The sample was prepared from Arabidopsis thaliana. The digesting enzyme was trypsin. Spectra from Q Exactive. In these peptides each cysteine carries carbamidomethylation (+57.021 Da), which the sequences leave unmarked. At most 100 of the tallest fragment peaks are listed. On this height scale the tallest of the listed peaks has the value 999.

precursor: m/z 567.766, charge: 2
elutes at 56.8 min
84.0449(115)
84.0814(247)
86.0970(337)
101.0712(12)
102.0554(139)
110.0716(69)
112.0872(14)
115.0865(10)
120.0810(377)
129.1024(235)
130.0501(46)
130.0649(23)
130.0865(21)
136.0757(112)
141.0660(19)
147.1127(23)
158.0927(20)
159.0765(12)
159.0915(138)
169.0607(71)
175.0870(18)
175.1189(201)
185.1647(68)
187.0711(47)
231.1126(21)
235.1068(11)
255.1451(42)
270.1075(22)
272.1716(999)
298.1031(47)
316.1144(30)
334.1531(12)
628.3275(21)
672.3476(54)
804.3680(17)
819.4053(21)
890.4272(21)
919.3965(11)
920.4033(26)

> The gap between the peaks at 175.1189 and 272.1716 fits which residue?
The distance between the peaks is 97.0527, which fits the residue mass of proline (P), 97.0528.

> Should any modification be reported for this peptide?
No.

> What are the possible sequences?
{"EGEFWVDPR": "99%"}

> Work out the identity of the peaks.
84.0449 is imm E-H2O | 102.0554 is a1 | 112.0872 is imm R-NH3 | 120.0810 is imm F | 158.0927 is y1-NH3 | 159.0765 is a2 | 159.0915 is imm W | 169.0607 is b2-H2O | 175.1189 is y1 | 187.0711 is b2 | 255.1451 is y2-NH3 | 272.1716 is y2 | 298.1031 is b3-H2O | 316.1144 is b3 | 334.1531 is int(FW) | 672.3476 is y5

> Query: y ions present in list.
y1, y2 and y5.